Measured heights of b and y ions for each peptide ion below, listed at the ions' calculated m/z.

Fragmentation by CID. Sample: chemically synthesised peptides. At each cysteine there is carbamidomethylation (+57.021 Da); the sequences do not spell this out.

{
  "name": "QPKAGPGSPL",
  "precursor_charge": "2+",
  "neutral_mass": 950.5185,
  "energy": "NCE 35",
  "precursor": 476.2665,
  "msms": {"226.119": [0.05, "b2"], "229.155": [100.00, "y2"], "316.187": [5.99, "y3"], "318.677": [0.04, "b7^2"], "354.214": [0.51, "b3"], "363.711": [1.54, "y8^2"], "373.208": [0.92, "y4"], "410.719": [3.31, "b9^2"], "412.237": [0.51, "y9^2"], "425.251": [0.19, "b4"], "470.261": [2.81, "y5"], "527.282": [3.83, "y6"], "579.325": [0.02, "b6"], "598.320": [1.52, "y7"], "636.346": [0.15, "b7"], "723.378": [3.48, "b8"], "726.414": [1.20, "y8"], "820.431": [0.57, "b9"], "823.467": [0.56, "y9"]}
}

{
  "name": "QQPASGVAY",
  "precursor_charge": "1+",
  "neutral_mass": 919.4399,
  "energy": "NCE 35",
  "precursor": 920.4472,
  "msms": {"257.124": [0.11, "b2"], "352.187": [0.11, "y3"], "354.177": [0.58, "b3"], "409.208": [0.48, "y4"], "425.214": [2.07, "b4"], "496.240": [3.54, "y5"], "512.246": [2.06, "b5"], "567.277": [0.21, "y6"], "569.268": [2.56, "b6"], "664.330": [100.00, "y7"], "668.336": [30.74, "b7"], "739.373": [31.86, "b8"], "792.389": [0.62, "y8"]}
}

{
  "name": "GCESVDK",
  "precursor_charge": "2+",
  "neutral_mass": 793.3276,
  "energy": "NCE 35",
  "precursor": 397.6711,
  "msms": {"147.113": [10.39, "y1"], "218.059": [47.39, "b2"], "262.140": [13.92, "y2"], "347.102": [13.61, "b3"], "361.208": [9.82, "y3"], "369.160": [63.87, "y6^2"], "434.134": [1.38, "b4"], "448.240": [29.30, "y4"], "533.202": [26.17, "b5"], "577.283": [100.00, "y5"], "648.229": [14.62, "b6"], "737.313": [1.21, "y6"]}
}

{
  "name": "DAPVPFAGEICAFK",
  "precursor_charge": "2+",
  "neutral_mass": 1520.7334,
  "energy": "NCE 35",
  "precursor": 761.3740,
  "msms": {"284.124": [6.72, "b3"], "294.181": [1.27, "y2"], "365.218": [1.77, "y3"], "383.193": [14.95, "b4"], "412.702": [0.29, "y7^2"], "448.221": [0.27, "y8^2"], "480.245": [0.82, "b5"], "525.249": [3.66, "y4"], "570.281": [37.74, "y10^2"], "619.816": [0.63, "y11^2"], "627.314": [2.27, "b6"], "638.333": [2.47, "y5"], "668.342": [74.90, "y12^2"], "698.351": [5.73, "b7"], "703.860": [3.29, "y13^2"], "755.372": [0.02, "b8"], "767.376": [0.64, "y6"], "824.397": [10.68, "y7"], "884.415": [1.64, "b9"], "895.434": [6.40, "y8"], "997.499": [3.06, "b10"], "1042.503": [1.98, "y9"], "1139.555": [100.00, "y10"], "1157.530": [1.65, "b11"], "1228.567": [2.70, "b12"], "1238.624": [1.50, "y11"], "1335.677": [1.10, "y12"], "1375.635": [2.72, "b13"]}
}

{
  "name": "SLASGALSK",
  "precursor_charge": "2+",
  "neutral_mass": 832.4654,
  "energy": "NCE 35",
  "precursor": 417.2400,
  "msms": {"147.113": [1.26, "y1"], "201.123": [34.79, "b2"], "234.145": [2.24, "y2"], "238.147": [0.21, "y5^2"], "272.160": [9.19, "b3"], "317.182": [2.18, "y7^2"], "347.229": [1.26, "y3"], "359.193": [3.63, "b4"], "373.724": [3.47, "y8^2"], "475.287": [7.43, "y5"], "487.251": [1.19, "b6"], "562.320": [17.52, "y6"], "600.335": [1.63, "b7"], "633.357": [100.00, "y7"], "687.367": [1.47, "b8"], "746.441": [0.52, "y8"]}
}

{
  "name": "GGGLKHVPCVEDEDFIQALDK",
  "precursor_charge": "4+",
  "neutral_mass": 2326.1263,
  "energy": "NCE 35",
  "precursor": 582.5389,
  "msms": {"172.072": [0.05, "b3"], "184.108": [0.07, "b6^3"], "188.116": [0.08, "y3^2"], "207.129": [0.04, "b5^2"], "217.131": [0.20, "b7^3"], "223.634": [0.09, "y4^2"], "249.482": [0.20, "b8^3"], "262.140": [6.67, "y2"], "285.156": [0.13, "b4"], "287.663": [3.67, "y5^2"], "302.825": [0.10, "b9^3"], "325.193": [0.23, "b7^2"], "335.848": [0.51, "b10^3"], "344.205": [9.48, "y6^2"], "375.224": [5.34, "y3"], "378.862": [0.35, "b11^3"], "413.251": [0.45, "b5"], "417.205": [0.30, "b12^3"], "417.740": [12.10, "y7^2"], "446.261": [14.58, "y4"], "453.734": [0.73, "b9^2"], "460.219": [2.09, "b13^3"], "475.253": [2.87, "y8^2"], "498.561": [7.90, "b14^3"], "503.269": [1.63, "b10^2"], "547.584": [10.81, "b15^3"], "550.310": [0.36, "b6"], "567.790": [3.24, "b11^2"], "574.320": [45.26, "y5"], "585.279": [0.35, "b16^3"], "597.288": [0.43, "y10^2"], "625.303": [5.33, "b12^2"], "627.965": [6.00, "b17^3"], "649.378": [0.78, "b7"], "651.644": [8.57, "b18^3"], "661.809": [0.61, "y11^2"], "681.667": [0.59, "y17^3"], "687.404": [19.38, "y6"], "689.825": [35.77, "b13^2"], "711.343": [0.24, "y12^2"], "719.361": [0.44, "y18^3"], "738.368": [2.27, "y19^3"], "747.338": [69.24, "b14^2"], "757.376": [0.72, "y20^3"], "791.359": [0.14, "y13^2"], "820.872": [100.00, "b15^2"], "834.472": [3.65, "y7"], "877.414": [11.22, "b16^2"], "889.419": [0.28, "y15^2"], "906.461": [0.13, "b9"], "941.444": [2.20, "b17^2"], "949.499": [1.37, "y8"], "1005.530": [0.14, "b10"], "1033.504": [0.04, "b19^2"], "1091.018": [0.01, "b20^2"], "1107.049": [0.02, "y19^2"], "1134.572": [0.01, "b11"], "1135.560": [0.01, "y20^2"], "1193.568": [0.03, "y10"], "1249.599": [0.02, "b12"], "1378.642": [0.03, "b13"]}
}

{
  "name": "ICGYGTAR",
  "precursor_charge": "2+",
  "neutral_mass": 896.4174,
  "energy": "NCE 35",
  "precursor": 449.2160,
  "msms": {"175.119": [0.72, "y1"], "246.156": [6.75, "y2"], "274.122": [33.59, "b2"], "284.148": [0.15, "y5^2"], "331.143": [4.64, "b3"], "347.204": [1.38, "y3"], "392.674": [28.30, "y7^2"], "404.225": [14.33, "y4"], "494.207": [3.79, "b4"], "551.228": [0.45, "b5"], "567.289": [7.99, "y5"], "624.310": [100.00, "y6"], "652.276": [0.24, "b6"], "723.313": [0.29, "b7"], "784.341": [18.02, "y7"]}
}

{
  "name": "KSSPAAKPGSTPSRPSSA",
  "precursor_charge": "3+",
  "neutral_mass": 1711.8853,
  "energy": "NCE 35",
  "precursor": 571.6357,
  "msms": {"177.087": [0.19, "y2"], "216.134": [3.04, "b2"], "236.132": [0.30, "b5^2"], "259.140": [0.15, "y5^2"], "264.119": [0.29, "y3"], "302.656": [0.02, "y6^2"], "303.166": [2.82, "b3"], "335.698": [0.20, "b7^2"], "351.182": [6.16, "y7^2"], "361.172": [2.48, "y4"], "384.224": [1.01, "b8^2"], "400.219": [0.22, "b4"], "401.706": [1.10, "y8^2"], "412.735": [1.11, "b9^2"], "445.222": [0.33, "y9^2"], "456.251": [1.87, "b10^2"], "471.256": [11.96, "b5"], "506.775": [5.28, "b11^2"], "517.273": [1.27, "y5"], "522.259": [19.86, "y11^2"], "542.293": [10.31, "b6"], "586.307": [7.20, "y12^2"], "598.817": [0.16, "b13^2"], "604.305": [2.66, "y6"], "621.826": [3.94, "y13^2"], "657.344": [3.83, "y14^2"], "670.388": [16.80, "b7"], "676.868": [4.00, "b14^2"], "701.358": [39.87, "y7"], "705.870": [49.44, "y15^2"], "725.394": [0.46, "b15^2"], "749.386": [40.45, "y16^2"], "767.441": [0.40, "b8"], "768.910": [3.78, "b16^2"], "792.902": [100.00, "y17^2"], "802.405": [5.29, "y8"], "812.426": [0.73, "b17^2"], "824.462": [0.66, "b9"], "889.437": [3.81, "y9"], "911.495": [0.65, "b10"], "946.459": [4.21, "y10"], "1012.542": [0.84, "b11"], "1043.512": [37.55, "y11"], "1171.607": [1.41, "y12"], "1196.627": [0.02, "b13"], "1242.644": [0.84, "y13"], "1313.681": [0.29, "y14"], "1410.734": [0.03, "y15"]}
}

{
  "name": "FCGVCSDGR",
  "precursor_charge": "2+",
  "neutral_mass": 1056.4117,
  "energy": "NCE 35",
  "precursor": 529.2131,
  "msms": {"175.119": [3.49, "y1"], "232.140": [11.58, "y2"], "297.619": [0.66, "y5^2"], "308.106": [32.45, "b2"], "347.153": [5.05, "y6^2"], "347.167": [5.05, "y3"], "365.128": [8.73, "b3"], "375.664": [0.47, "y7^2"], "434.199": [10.63, "y4"], "455.679": [21.78, "y8^2"], "464.196": [22.69, "b4"], "594.230": [42.38, "y5"], "624.227": [5.11, "b5"], "693.298": [6.71, "y6"], "711.259": [0.86, "b6"], "750.320": [100.00, "y7"], "826.286": [10.52, "b7"], "883.307": [3.56, "b8"], "910.351": [8.01, "y8"]}
}

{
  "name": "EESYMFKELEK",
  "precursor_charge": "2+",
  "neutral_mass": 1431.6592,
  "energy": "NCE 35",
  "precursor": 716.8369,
  "msms": {"259.092": [3.81, "b2"], "276.155": [6.10, "y2"], "346.124": [2.20, "b3"], "389.239": [13.17, "y3"], "397.226": [0.43, "y6^2"], "458.199": [0.19, "b7^2"], "462.747": [0.36, "y7^2"], "509.188": [1.70, "b4"], "518.282": [21.98, "y4"], "522.721": [0.27, "b8^2"], "544.278": [11.07, "y8^2"], "579.263": [2.26, "b9^2"], "587.794": [100.00, "y9^2"], "640.228": [3.96, "b5"], "643.784": [5.93, "b10^2"], "646.377": [30.30, "y5"], "652.316": [29.13, "y10^2"], "787.297": [3.65, "b6"], "793.445": [63.09, "y6"], "915.392": [2.13, "b7"], "924.486": [54.64, "y7"], "1044.434": [8.24, "b8"], "1087.549": [15.62, "y8"], "1157.518": [9.55, "b9"], "1174.581": [23.85, "y9"], "1286.561": [16.11, "b10"], "1303.624": [0.61, "y10"]}
}

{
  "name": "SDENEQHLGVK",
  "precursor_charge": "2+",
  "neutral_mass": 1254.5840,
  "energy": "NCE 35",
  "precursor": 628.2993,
  "msms": {"203.066": [6.38, "b2"], "246.181": [3.73, "y2"], "277.176": [0.09, "y5^2"], "303.203": [37.23, "y3"], "332.109": [6.14, "b3"], "341.206": [1.42, "y6^2"], "405.727": [1.45, "y7^2"], "416.287": [36.38, "y4"], "420.660": [0.22, "b7^2"], "446.152": [6.81, "b4"], "462.749": [29.37, "y8^2"], "477.202": [0.31, "b8^2"], "505.712": [1.25, "b9^2"], "527.270": [100.00, "y9^2"], "553.346": [49.71, "y5"], "555.247": [1.61, "b10^2"], "575.194": [20.92, "b5"], "584.783": [24.10, "y10^2"], "681.404": [42.60, "y6"], "703.253": [5.10, "b6"], "810.447": [34.84, "y7"], "840.312": [24.02, "b7"], "924.490": [34.20, "y8"], "953.396": [42.24, "b8"], "1010.417": [10.73, "b9"], "1053.532": [9.09, "y9"], "1109.486": [40.75, "b10"], "1168.559": [0.19, "y10"]}
}

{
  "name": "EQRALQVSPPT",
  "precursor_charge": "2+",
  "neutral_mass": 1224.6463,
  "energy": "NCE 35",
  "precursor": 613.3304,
  "msms": {"217.118": [15.32, "y2"], "258.108": [0.25, "b2"], "314.171": [94.92, "y3"], "363.698": [0.04, "b6^2"], "401.203": [42.02, "y4"], "413.233": [0.18, "b7^2"], "414.210": [1.72, "b3"], "456.749": [0.82, "b8^2"], "485.247": [1.21, "b4"], "500.271": [3.81, "y5"], "505.275": [6.41, "b9^2"], "553.801": [4.98, "b10^2"], "598.331": [7.59, "b5"], "628.330": [4.66, "y6"], "726.389": [6.90, "b6"], "741.414": [0.82, "y7"], "812.451": [1.13, "y8"], "825.458": [46.41, "b7"], "912.490": [100.00, "b8"], "968.552": [1.44, "y9"], "1009.543": [0.43, "b9"], "1096.611": [0.04, "y10"], "1106.595": [0.05, "b10"]}
}